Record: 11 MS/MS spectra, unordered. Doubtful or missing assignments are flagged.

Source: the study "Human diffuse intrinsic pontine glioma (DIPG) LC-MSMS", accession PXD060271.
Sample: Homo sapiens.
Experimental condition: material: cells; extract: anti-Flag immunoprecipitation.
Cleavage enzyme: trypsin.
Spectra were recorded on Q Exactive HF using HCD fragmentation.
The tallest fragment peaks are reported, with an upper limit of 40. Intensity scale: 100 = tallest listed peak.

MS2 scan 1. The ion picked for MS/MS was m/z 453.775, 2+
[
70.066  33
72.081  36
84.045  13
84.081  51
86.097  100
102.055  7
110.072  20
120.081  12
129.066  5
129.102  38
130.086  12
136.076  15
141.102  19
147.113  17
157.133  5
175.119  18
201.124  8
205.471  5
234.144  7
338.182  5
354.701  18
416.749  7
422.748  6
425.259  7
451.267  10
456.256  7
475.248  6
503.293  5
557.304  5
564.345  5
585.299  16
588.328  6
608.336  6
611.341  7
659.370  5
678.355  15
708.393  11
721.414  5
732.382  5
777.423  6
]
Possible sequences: {"(+57.02)-KLFNLSK": "55%", "K(+57.02)LFNLSK": "10%", "none of these": "35%"}
The fragments leave the site open.
Marked peaks under the best match:
84.081  imm K-NH3
86.097  imm L/I
120.081  imm F
129.102  y1-H2O
130.086  y1-NH3
147.113  y1
234.144  y2
608.336  y5
721.414  y6

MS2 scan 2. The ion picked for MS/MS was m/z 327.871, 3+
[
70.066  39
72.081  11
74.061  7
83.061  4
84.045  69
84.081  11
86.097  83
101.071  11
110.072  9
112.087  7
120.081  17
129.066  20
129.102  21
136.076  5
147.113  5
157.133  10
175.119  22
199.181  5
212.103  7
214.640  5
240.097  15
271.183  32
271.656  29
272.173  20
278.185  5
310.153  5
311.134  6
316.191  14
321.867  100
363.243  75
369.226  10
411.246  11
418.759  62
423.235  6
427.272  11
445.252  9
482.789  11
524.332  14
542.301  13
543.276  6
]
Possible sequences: {"QQALLRPR": "99%"}
Mods: none
Explained intensity: 72%
Marked peaks:
70.066  imm P
84.045  imm Q-NH3
86.097  imm L/I
101.071  a1
112.087  imm R-NH3
175.119  y1
214.640  y3(2+)
240.097  b2-NH3
271.183  y4(2+)
272.173  y2
310.153  b3-H2O
311.134  b3-NH3
321.867  parent-H2O(3+)
363.243  y6(2+)
411.246  y3-NH3
418.759  y7-NH3(2+)
423.235  b4-H2O
427.272  y7(2+)
524.332  y4-NH3

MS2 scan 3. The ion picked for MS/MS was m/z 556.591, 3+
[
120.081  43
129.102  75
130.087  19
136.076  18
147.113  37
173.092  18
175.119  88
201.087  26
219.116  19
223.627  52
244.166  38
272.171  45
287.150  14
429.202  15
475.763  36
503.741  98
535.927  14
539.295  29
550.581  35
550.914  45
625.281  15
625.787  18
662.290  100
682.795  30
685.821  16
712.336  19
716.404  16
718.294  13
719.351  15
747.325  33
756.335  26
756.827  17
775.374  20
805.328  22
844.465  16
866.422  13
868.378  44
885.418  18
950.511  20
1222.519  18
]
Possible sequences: no reliable match

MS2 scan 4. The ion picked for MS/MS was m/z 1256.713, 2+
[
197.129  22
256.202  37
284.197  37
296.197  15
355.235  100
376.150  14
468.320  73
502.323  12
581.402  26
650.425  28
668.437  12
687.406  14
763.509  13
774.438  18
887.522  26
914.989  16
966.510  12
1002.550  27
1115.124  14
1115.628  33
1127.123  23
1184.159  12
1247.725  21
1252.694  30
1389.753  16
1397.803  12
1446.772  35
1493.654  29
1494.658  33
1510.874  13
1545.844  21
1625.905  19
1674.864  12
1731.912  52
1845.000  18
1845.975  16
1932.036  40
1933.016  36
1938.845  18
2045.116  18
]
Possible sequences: {"(+57.02)-LLALLSLGEVGHHIDLSGQLELK": "65%", "none of these": "35%"}
Marked peaks:
256.202  a2
284.197  b2
355.235  b3
468.320  b4
502.323  y4
581.402  b5
650.425  b6-H2O
668.437  b6
687.406  y6
763.509  b7-H2O
774.438  y7
887.522  y8
966.510  y18(2+)
1002.550  y9
1115.124  y21(2+)
1115.628  y10
1127.123  b21(2+)
1247.725  parent-H2O(2+)
1252.694  y11
1389.753  y12
1397.803  b13
1446.772  y13
1510.874  b14
1545.844  y14
1625.905  b15
1731.912  y16
1845.000  y17
1932.036  y18
2045.116  y19

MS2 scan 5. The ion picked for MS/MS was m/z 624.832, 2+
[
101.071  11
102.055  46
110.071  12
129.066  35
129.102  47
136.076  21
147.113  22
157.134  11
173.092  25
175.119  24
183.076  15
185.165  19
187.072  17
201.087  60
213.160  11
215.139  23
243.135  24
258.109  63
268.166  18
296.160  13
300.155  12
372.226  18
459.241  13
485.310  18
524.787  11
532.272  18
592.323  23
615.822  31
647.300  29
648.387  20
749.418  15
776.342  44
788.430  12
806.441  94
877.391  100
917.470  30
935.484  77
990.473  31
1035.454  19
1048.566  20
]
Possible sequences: {"EAIEGTYID(-18.01)KK": "90%"}
Mods: dehydration on D9
Explained intensity: 58%
Marked peaks:
102.055  a1
129.102  y1-H2O
136.076  imm Y
147.113  y1
173.092  a2
183.076  b2-H2O
187.072  internal EG
201.087  b2
215.139  internal IE-CO
243.135  internal IE
296.160  b3-H2O
300.155  internal IEG
372.226  y3
459.241  y8-H2O(2+)
485.310  y4
524.787  y9(2+)
615.822  parent-H2O(2+)
749.418  y6
788.430  y7-H2O
806.441  y7
917.470  y8-H2O
935.484  y8
1048.566  y9

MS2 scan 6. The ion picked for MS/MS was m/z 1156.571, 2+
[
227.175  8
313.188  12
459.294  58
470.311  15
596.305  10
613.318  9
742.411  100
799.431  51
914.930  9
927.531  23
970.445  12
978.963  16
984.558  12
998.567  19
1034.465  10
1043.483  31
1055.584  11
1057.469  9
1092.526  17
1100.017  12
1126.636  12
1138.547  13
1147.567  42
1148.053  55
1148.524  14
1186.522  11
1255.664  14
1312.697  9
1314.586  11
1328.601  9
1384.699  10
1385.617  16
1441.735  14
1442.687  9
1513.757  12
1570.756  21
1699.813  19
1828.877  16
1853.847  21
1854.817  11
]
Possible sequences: no peptide assigned

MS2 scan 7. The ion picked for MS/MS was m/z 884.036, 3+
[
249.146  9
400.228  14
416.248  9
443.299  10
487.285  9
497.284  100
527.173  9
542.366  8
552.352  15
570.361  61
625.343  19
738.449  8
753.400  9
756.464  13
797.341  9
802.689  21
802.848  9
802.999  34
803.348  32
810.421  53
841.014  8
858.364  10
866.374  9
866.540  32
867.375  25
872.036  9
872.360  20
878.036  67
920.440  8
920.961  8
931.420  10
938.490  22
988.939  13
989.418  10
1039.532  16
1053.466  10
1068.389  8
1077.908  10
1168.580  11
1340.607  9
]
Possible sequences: {"EDGNEEDKENQGDETQGQQPPQR plus a sodium ion in place of a proton (+21.982 Da), site not determined": "90%"}
Marked peaks:
249.146  y4(2+)
400.228  y3
497.284  y4
527.173  b5-H2O
625.343  y5
753.400  y6
810.421  y7
858.364  y15-H2O(2+)
867.375  y15(2+)
878.036  parent-H2O(3+)
931.420  y16(2+)
938.490  y8
988.939  y17(2+)
1039.532  y9
1053.466  y18(2+)
1068.389  b9
1168.580  y10
1340.607  y12

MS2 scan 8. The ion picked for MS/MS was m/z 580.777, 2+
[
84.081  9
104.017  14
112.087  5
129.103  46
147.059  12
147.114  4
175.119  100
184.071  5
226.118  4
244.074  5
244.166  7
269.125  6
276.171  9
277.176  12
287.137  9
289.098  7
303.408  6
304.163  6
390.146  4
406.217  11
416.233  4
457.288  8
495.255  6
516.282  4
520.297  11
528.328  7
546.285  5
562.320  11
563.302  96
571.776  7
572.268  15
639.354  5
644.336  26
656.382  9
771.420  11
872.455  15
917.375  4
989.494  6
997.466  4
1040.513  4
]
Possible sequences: {"C(+71.04)NTDQAGRPK": "60%", "none of these": "40%"}
Marked peaks:
84.081  imm K-NH3
112.087  imm R-NH3
129.103  y1-H2O
147.059  a1
147.114  y1
244.166  y2
289.098  b2
390.146  b3
457.288  y4
528.328  y5
571.776  parent-H2O(2+)
572.268  parent-NH3(2+)
639.354  y6-NH3
656.382  y6
771.420  y7
872.455  y8
917.375  b8

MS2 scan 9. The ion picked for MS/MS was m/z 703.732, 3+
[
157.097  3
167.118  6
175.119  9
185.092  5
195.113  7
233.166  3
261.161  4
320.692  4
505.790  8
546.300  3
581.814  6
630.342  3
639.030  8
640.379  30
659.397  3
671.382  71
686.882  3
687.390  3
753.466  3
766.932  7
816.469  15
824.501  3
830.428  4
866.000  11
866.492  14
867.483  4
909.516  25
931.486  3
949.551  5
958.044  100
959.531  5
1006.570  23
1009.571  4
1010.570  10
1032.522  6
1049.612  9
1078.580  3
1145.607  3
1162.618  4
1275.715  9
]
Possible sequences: {"PPPSVVTRPEPQALPSPAIR": "99%"}
Mods: none
Explained intensity: 78%
Marked peaks:
157.097  internal PS-CO
167.118  a2
175.119  y1
185.092  internal PS
195.113  b2
320.692  y6(2+)
639.030  y18(3+)
640.379  y6
671.382  y19(3+)
753.466  y7
766.932  y14(2+)
816.469  y15(2+)
824.501  y8
866.000  y16(2+)
909.516  y17(2+)
958.044  y18(2+)
959.531  b19-NH3(2+)
1006.570  y19(2+)
1049.612  y10
1275.715  y12

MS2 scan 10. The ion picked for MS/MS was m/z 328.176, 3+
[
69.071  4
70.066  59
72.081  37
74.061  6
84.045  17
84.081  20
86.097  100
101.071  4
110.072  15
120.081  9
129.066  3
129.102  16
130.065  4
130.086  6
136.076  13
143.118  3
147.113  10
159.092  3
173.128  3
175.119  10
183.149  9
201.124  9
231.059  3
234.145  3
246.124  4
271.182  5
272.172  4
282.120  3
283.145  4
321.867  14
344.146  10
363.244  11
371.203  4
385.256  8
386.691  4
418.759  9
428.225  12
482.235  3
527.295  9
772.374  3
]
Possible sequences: {"PLSWQHSK": "55%", "none of these": "45%"}
Marked peaks:
70.066  imm P
74.061  y1(2+)
84.045  imm Q-NH3
84.081  imm K-NH3
86.097  imm L/I
101.071  imm Q
110.072  imm H
129.102  y1-H2O
130.086  y1-NH3
147.113  y1
159.092  imm W
173.128  internal LS-CO
183.149  a2
201.124  internal LS
234.145  y2
371.203  y3
386.691  y6(2+)
482.235  y4-NH3
772.374  y6

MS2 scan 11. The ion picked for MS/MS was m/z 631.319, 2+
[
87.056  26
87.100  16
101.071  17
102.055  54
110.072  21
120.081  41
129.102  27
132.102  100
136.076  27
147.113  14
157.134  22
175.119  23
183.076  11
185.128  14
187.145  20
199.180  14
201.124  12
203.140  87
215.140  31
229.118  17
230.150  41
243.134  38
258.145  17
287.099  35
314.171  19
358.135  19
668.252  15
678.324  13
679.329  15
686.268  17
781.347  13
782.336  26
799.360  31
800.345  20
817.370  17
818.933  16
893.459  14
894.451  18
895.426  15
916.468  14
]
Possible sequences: {"DGNASGTTLLEAL": "90%"}
Mods: none
Explained intensity: 42%
Marked peaks:
87.056  imm N
102.055  imm E
132.102  y1
185.128  y2-H2O
203.140  y2
287.099  b3
314.171  y3-H2O
358.135  b4
799.360  b9-H2O
800.345  b9-NH3
817.370  b9